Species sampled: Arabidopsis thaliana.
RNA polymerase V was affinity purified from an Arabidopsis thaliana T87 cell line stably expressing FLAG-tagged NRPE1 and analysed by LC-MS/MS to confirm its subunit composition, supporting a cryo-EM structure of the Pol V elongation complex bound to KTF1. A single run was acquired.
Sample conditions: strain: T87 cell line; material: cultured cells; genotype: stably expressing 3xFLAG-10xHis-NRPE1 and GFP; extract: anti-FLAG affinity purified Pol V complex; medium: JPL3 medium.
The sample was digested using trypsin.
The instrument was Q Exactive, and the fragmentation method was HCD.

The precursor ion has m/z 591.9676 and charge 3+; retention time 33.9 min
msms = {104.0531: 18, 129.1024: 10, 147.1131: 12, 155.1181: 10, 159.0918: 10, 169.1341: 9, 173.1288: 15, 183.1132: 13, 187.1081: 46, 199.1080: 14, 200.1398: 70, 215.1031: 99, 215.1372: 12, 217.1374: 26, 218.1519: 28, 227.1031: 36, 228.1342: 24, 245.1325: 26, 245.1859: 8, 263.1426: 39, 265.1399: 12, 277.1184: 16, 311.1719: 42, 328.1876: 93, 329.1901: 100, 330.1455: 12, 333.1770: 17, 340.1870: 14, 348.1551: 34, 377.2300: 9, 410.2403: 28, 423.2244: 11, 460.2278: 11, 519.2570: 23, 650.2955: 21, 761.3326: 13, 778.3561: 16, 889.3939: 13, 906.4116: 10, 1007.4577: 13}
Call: NLTVPELTQQMWDAK (almost certain, 99%)
PTMs: none
Chemical formula: C78H124N20O25S
Calculated mass: 1772.8767 Da
Precursor error: +2.4 ppm
Backbone bonds with an ion: 9 of 14
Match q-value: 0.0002
Protein match: Tubulin beta-7 chain (TUBB7, P29515)
Position in protein: 283-297
Taxon: Arabidopsis thaliana
Annotated peaks: 147.1131 is y1 | 218.1519 is y2 | 333.1770 is y3 | 519.2570 is y4 | 650.2955 is y5 | 778.3561 is y6 | 906.4116 is y7 | 1007.4577 is y8 | 228.1342 is b2 | 129.1024 is y1-H2O | 761.3326 is y6-NH3 | 889.3939 is y7-NH3 | 311.1719 is b3-H2O | 410.2403 is b4-H2O | 200.1398 is a2 | 340.1870 is internal-PEL | 104.0531 is imm M | 159.0918 is imm W